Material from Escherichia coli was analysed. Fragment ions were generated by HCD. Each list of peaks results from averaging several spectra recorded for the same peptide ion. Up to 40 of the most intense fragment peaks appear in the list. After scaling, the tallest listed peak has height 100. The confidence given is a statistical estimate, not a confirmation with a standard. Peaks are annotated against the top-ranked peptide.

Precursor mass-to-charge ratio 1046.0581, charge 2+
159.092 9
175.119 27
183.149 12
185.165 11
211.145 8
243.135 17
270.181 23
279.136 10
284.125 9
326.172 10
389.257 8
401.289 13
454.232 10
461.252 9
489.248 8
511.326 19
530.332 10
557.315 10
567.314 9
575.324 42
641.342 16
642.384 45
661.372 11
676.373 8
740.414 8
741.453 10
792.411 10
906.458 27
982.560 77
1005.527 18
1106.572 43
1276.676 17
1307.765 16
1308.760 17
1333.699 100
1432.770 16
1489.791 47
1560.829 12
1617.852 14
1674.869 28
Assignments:
* 175.119 = y1
* 401.289 = y3
* 530.332 = y4
* 661.372 = y5
* 792.411 = y6
* 906.458 = y7
* 1005.527 = y8
* 1106.572 = y9
* 1276.676 = y10
* 1333.699 = y11
* 1432.770 = y12
* 1489.791 = y13
* 1560.829 = y14
* 1617.852 = y15
* 1674.869 = y16
* 270.181 = b3
* 641.342 = b8-H2O
* 740.414 = b9-H2O
* 243.135 = int. EL
What it could be:
1) VGLFGGAGVGK[+42.0106]TVNMMELIR: near certain, 99%
Modifications: acetylation on K11; Elemental formula: C92H155N25O26S2; Monoisotopic mass: 2090.1017 Da; Intensity explained: 56%; Protein match: ATP synthase subunit beta (atpD, P0ABB4); Position in protein: 146-165